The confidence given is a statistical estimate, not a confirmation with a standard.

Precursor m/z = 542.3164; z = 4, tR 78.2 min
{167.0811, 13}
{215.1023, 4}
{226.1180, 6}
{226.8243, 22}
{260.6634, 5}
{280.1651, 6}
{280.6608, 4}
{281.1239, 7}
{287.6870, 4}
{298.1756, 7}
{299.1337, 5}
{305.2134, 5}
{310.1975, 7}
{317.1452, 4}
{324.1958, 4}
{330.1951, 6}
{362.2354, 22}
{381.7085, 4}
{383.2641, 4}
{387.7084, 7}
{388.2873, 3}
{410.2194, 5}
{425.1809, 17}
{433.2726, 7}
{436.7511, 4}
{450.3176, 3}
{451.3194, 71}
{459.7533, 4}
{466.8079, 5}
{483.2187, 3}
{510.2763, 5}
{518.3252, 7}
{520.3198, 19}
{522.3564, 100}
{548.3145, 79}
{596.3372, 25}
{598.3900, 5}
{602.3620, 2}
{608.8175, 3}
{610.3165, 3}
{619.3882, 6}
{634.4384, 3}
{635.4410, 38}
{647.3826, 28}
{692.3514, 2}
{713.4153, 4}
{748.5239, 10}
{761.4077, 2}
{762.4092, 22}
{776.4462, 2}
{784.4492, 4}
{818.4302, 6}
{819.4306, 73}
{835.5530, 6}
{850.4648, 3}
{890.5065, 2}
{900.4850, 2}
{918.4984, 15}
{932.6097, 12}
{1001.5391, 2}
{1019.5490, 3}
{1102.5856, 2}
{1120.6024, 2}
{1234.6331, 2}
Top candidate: [TMTpro]-GWVDGVTTNPSLIAK[TMTpro]
Reliability: 0.99
Next best: none
Modifications: a TMTpro tag on the N-terminus and a TMTpro tag on K15
Chemical formula: C86[13C]14H162N20[15N]4O28
Backbone bonds with an ion: 14 of 14
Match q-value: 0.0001
Protein match: Probable transaldolase (tal, Q6MRM6)
Location: 20-34
Organism: Bdellovibrio bacteriovorus
Explained peaks: 215.1023 = int(VD), 280.1651 = int(PSL-H2O), 281.1239 = int(NPS-H2O), 298.1756 = int(PSL), 299.1337 = int(NPS), 305.2134 = whole tag, 317.1452 = int(TTN), 362.2354 = b1, 451.3194 = y1, 466.8079 = y6 2+, 520.3198 = a2, 522.3564 = y2, 548.3145 = b2, 619.3882 = a3, 635.4410 = y3, 647.3826 = b3, 748.5239 = y4, 762.4092 = b4, 819.4306 = b5, 835.5530 = y5, 890.5065 = a6, 900.4850 = b6-H2O, 918.4984 = b6, 932.6097 = y6, 1001.5391 = b7-H2O, 1019.5490 = b7, 1102.5856 = b8-H2O, 1120.6024 = b8, 1234.6331 = b9

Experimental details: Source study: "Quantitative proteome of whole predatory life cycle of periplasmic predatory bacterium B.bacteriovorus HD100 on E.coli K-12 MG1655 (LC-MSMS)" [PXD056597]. Sample from Bdellovibrio bacteriovorus HD100. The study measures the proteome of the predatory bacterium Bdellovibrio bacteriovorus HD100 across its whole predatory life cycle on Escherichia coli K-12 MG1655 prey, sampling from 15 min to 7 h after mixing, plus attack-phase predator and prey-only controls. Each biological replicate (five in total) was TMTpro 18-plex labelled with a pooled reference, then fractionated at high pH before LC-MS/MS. The enzyme used for digestion was trypsin. Instrument | Orbitrap Fusion Lumos.